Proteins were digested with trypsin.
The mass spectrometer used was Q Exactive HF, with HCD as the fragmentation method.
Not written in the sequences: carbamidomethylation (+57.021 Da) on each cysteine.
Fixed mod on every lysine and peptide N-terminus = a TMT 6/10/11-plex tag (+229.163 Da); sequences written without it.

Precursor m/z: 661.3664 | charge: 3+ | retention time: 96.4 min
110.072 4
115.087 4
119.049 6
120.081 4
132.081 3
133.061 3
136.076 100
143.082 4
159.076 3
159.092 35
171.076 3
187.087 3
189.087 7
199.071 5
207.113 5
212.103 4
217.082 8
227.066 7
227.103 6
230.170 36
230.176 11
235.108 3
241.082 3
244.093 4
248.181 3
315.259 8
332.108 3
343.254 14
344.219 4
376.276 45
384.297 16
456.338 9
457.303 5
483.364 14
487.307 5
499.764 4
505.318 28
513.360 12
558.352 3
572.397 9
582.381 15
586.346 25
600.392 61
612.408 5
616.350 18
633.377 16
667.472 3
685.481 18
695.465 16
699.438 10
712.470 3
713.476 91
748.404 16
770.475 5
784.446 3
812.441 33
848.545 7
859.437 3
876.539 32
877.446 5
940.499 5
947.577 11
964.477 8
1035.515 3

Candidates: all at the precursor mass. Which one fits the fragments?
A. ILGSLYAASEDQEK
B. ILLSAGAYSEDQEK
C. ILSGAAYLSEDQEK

(A)
Matches among the b and y ions: 14 for A, 8 for B and 9 for C.

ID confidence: high, 99%
Ion assignments:
  376.276 y1 +K
  505.318 y2 +E
  633.377 y3 +Q
  748.404 y4 +D
  877.446 y5 +E
  964.477 y6 +S
  1035.515 y7 +A
  343.254 b1 +I
  456.338 b2 +L
  513.360 b3 +G
  600.392 b4 +S
  713.476 b5 +L
  876.539 b6 +Y
  947.577 b7 +A
  487.307 y2-H2O
  616.350 y3-NH3
  859.437 y5-H2O
  582.381 b4-H2O
  695.465 b5-H2O
  315.259 a1
  572.397 a4
  685.481 a5
  848.545 a6
  115.087 internal AA-CO
  143.082 internal AA
  159.076 internal AS
  189.087 internal SE-CO
  199.071 internal SE-H2O
  207.113 internal YA-CO
  217.082 internal SE
  235.108 internal YA
  244.093 internal DQ
  332.108 internal SED
  136.076 immonium Y
  230.170 intact tag